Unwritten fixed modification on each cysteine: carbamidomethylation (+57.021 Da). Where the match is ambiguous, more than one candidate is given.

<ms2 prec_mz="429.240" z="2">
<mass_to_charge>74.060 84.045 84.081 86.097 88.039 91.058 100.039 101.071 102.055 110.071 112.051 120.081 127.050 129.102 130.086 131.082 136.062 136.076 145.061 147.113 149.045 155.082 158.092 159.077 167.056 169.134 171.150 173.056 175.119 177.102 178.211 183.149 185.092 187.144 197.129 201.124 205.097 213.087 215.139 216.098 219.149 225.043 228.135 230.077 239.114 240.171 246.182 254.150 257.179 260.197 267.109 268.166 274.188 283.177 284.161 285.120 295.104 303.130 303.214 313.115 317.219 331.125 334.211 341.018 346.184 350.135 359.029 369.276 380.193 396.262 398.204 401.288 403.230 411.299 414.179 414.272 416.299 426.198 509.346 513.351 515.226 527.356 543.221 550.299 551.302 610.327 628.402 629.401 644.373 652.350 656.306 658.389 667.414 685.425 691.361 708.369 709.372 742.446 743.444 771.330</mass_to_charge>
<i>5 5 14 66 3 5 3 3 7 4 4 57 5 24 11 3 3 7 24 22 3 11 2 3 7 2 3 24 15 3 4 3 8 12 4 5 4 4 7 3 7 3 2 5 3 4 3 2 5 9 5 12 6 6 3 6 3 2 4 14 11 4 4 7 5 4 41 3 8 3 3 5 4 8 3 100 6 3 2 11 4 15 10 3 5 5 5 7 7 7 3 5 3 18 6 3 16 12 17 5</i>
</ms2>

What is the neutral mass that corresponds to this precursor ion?
Neutral mass: 856.465 Da; formula: (m/z − 1.00728) × 2.

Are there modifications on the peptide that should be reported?
Yes. The peptide carries the following: deamidation on N1.

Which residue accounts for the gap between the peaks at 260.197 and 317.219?
Difference 57.022, in line with glycine (G) (residue mass 57.021).

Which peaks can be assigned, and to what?
147.113 y1+
260.197 y2+
317.219 y3+
414.272 y4+
527.356 y5+
628.402 y6+
685.425 y7+
742.446 y8+
173.056 b2+
230.077 b3+
331.125 b4+
129.102 y1-H2O+
130.086 y1-NH3+
396.262 y4-H2O+
667.414 y7-H2O+
334.211 y7-H2O++
313.115 b4-H2O+
426.198 b5-H2O+
88.039 a1+
145.061 a2+
303.130 a4+
216.098 internal GGT
268.166 internal IPG
74.060 imm T
84.081 imm K-NH3
86.097 imm L/I

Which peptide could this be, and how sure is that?
1) N(deam)GGTIPGIK: very high

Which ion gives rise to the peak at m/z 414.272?
m/z: 414.272 | Ion: y4+ | Description: the last 4 residues (PGIK), charge 1+

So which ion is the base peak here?
mz=414.272; ion=y4+; description=the last 4 residues (PGIK), charge 1+